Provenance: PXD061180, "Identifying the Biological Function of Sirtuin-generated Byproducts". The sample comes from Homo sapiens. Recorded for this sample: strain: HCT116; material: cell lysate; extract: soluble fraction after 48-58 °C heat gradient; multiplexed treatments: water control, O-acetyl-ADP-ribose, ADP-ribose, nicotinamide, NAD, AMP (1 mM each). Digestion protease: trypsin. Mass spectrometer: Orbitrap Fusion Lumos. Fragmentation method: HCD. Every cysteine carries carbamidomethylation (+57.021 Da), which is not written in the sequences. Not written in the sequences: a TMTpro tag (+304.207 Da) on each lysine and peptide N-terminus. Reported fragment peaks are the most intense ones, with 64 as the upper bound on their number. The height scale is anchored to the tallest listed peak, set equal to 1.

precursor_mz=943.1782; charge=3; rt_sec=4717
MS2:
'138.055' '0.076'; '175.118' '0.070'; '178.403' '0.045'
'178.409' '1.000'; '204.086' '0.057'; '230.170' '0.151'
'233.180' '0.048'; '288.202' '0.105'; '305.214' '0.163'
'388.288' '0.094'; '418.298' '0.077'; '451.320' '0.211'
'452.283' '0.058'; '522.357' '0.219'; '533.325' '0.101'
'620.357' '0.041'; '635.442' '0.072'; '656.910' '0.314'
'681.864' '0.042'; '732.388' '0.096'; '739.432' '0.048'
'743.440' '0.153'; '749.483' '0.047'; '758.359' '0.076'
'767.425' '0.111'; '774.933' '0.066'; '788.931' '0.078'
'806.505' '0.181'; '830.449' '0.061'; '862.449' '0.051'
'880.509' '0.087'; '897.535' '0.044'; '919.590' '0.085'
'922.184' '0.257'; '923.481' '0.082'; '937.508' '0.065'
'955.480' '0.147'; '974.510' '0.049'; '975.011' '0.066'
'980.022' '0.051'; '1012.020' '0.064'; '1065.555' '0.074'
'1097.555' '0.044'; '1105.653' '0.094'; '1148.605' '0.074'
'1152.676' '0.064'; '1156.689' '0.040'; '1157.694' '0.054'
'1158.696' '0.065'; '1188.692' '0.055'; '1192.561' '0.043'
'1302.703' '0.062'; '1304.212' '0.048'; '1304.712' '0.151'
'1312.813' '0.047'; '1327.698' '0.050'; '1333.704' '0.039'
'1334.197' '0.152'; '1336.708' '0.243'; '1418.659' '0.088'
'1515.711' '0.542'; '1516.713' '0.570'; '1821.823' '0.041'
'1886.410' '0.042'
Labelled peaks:
  175.12 y1
  288.20 y2
  743.44 y6
  1192.56 y10
  1418.66 y12
  1515.71 y13
  758.36 y13++
  974.51 y14++
  418.30 b1
  533.33 b2
  620.36 b3
  767.43 b4
  880.51 b5
  1312.81 b6
  656.91 b6++
  739.43 a4
  937.51 precursor-NH3+++
  305.21 tag ion
  975.01 y14++ iso1
  1516.71 y13 iso1
Top hit: LDSFIKPPECSSDVNLELR
Chance of being right: 99%
PTMs: only the fixed ones; Error: +1.6 ppm; Bond coverage: 11 of 18; Species: Homo sapiens; Measured neutral mass: 2826.513 Da; Stretches of unproven order: P8-E9, C10-D13, V14-E17